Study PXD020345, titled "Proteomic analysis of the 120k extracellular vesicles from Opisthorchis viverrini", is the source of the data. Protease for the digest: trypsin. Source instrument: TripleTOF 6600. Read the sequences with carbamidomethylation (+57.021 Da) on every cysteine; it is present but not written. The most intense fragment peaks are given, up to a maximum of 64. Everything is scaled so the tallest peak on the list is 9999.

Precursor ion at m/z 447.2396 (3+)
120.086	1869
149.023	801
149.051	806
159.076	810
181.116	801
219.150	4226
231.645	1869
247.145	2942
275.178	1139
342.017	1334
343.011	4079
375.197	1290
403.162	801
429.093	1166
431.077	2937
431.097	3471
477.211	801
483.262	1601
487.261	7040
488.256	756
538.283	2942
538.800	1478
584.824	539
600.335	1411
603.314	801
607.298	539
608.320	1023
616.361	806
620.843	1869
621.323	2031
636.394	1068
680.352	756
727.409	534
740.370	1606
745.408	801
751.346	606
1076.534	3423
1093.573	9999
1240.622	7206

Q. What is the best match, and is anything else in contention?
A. VFQVEHIPTNR
Probability: 99%
Alternatives: none found

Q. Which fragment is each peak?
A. 219.15 (a2), 247.15 (b2), 375.20 (b3), 483.26 (y8^2), 487.26 (y4), 488.26 (y4+i), 538.28 (y9-18^2), 600.34 (y5), 603.31 (b5), 740.37 (b6), 1076.53 (y9-17), 1093.57 (y9), 1240.62 (y10)

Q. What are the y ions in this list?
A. y4, y5, y8, y9 and y10.

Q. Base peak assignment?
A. Identity of m/z 1093.573: y9 - the last 9 residues (QVEHIPTNR), charge 1+.

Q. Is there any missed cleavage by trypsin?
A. No missed cleavages.